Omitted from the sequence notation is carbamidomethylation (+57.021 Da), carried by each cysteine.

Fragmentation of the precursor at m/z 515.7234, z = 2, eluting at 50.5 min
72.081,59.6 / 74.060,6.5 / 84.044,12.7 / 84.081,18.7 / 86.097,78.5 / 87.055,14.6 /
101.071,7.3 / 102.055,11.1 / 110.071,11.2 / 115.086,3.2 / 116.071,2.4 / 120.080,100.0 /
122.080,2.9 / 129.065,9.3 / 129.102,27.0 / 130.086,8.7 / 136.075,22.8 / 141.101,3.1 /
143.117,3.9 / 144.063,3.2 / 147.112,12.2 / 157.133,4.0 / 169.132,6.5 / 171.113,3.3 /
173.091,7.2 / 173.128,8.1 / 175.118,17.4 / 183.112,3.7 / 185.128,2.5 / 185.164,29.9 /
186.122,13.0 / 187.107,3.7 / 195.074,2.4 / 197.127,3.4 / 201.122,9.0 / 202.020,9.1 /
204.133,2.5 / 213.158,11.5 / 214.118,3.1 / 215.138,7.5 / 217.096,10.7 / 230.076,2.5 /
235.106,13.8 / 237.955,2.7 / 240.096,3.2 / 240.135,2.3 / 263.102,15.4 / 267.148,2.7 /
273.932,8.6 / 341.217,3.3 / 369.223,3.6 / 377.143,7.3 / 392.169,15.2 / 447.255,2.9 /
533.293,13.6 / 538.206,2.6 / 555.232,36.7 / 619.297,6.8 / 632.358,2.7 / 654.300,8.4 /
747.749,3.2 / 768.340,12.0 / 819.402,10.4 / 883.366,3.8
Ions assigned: y1 175.12, y3 392.17, y4 555.23, y5 654.30, y6 768.34, y7 883.37, b2 263.10, b3 377.14, y4-NH3 538.21, a2 235.11, internal-NV-CO 186.12, internal-NV 214.12, internal-DN 230.08, imm(V) 72.08, imm(N) 87.06, imm(F) 120.08, imm(Y) 136.08
Top hit: FDNVYGCR (prob. 99%)
Calculated mass: 1029.4338 Da
Share of listed intensity explained: 46%
Observed mass: 1029.432 Da
Residues the ladder does not order: G6-C7

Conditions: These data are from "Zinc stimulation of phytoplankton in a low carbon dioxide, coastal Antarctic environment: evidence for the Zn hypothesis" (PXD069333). Sample details: organism: marine phytoplankton community (marine metagenome); material: seawater particulate biomass on GFF filter; setting: coastal Antarctic surface ocean, shipboard incubation. The sample was digested using trypsin. Instrument: Orbitrap Fusion.